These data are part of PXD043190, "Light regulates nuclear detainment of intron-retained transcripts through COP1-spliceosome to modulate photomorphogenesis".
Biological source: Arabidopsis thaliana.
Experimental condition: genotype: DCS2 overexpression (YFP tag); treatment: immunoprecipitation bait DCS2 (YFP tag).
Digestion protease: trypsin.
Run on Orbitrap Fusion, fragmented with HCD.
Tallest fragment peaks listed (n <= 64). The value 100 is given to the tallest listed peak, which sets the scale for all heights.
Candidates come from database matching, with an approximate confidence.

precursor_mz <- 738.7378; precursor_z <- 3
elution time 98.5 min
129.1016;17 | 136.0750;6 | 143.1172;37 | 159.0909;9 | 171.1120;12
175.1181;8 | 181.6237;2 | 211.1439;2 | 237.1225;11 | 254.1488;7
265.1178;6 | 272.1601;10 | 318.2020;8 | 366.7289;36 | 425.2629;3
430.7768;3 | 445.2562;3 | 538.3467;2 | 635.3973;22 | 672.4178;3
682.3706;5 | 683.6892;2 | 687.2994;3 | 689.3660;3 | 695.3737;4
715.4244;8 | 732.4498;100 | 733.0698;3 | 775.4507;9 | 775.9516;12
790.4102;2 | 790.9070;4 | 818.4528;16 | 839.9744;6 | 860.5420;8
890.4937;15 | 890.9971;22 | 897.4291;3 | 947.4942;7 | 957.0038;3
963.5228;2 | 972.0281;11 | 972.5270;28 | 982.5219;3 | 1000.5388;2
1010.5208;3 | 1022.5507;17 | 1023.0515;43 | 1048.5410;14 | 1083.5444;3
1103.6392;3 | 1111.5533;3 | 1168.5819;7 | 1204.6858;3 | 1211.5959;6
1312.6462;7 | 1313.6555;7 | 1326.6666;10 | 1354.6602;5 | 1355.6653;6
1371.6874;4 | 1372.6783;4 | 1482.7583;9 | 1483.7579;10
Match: GITYTEPLLTGWKPPLHIR + a sodium ion in place of a proton (+21.982 Da) (site open)
Assignment confidence: very likely, 90%
Other contenders: none in contention
Source protein: DEAD-box ATP-dependent RNA helicase 35 (RH35, Q9LU46)
Protein positions: 100-118
Organism: Arabidopsis thaliana
Fragment assignments: 136.0750 (imm(Y)), 143.1172 (a2), 159.0909 (imm(W)), 171.1120 (b2), 175.1181 (y1), 211.1439 (int. PL), 237.1225 (int. TY-CO), 254.1488 (b3-H2O), 265.1178 (int. TY), 272.1601 (b3), 318.2020 (y5(2+)), 366.7289 (y6(2+)), 425.2629 (y3), 430.7768 (y7(2+)), 445.2562 (int. PPLH), 538.3467 (y4), 635.3973 (y5), 687.2994 (b6), 715.4244 (y6-NH3), 732.4498 (y6), 733.0698 (parent-NH3(3+)), 790.4102 (b14(2+)), 790.9070 (b14(2+) 13C), 839.9744 (y14(2+)), 860.5420 (y7), 890.4937 (y15(2+)), 890.9971 (y15(2+) 13C), 897.4291 (b8), 963.5228 (y16-NH3(2+)), 972.0281 (y16(2+)), 982.5219 (a9), 1010.5208 (b9), 1022.5507 (y17(2+)), 1103.6392 (y9), 1111.5533 (b10), 1168.5819 (b11), 1204.6858 (y10), 1326.6666 (a12), 1354.6602 (b12), 1355.6653 (b12 13C), 1482.7583 (b13), 1483.7579 (b13 13C)